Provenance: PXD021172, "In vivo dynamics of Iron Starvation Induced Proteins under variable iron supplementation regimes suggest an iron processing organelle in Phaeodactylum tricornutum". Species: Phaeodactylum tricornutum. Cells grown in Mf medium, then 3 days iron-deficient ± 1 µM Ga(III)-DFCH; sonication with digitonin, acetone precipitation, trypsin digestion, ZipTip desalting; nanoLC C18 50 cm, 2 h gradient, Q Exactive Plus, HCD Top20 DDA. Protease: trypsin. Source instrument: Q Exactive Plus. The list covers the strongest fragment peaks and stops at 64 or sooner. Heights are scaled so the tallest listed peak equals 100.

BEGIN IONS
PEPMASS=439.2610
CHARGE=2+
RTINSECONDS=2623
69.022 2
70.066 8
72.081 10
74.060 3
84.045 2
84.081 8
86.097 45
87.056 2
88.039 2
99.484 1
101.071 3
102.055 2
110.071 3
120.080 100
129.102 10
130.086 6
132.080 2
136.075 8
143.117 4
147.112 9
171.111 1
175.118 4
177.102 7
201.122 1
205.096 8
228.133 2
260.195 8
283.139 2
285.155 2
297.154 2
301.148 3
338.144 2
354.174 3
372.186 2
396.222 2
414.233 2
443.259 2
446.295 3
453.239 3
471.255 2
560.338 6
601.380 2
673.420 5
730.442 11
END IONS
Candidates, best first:
1. FGLNSVIK: confident, 99%
Modifications: none
Monoisotopic mass: 876.5069 Da
Precursor mass error: +0.6 ppm
Bond coverage: 6 of 7
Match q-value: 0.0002
Taxon: Phaeodactylum tricornutum
Measured neutral mass: 876.507 Da
Peaks accounted for: {"72.081": "imm. V", "84.081": "imm. K-17", "86.097": "imm. L/I", "87.056": "imm. N", "120.080": "imm. F", "129.102": "y1-18", "130.086": "y1-17", "143.117": "internal-GL-28", "147.112": "y1", "171.111": "internal-GL", "177.102": "a2", "205.096": "b2", "228.133": "internal-LN", "260.195": "y2", "283.139": "internal-NSV-18", "285.155": "internal-GLN", "301.148": "internal-NSV", "372.186": "internal-GLNS", "414.233": "internal-LNSV", "446.295": "y4", "560.338": "y5", "673.420": "y6", "730.442": "y7"}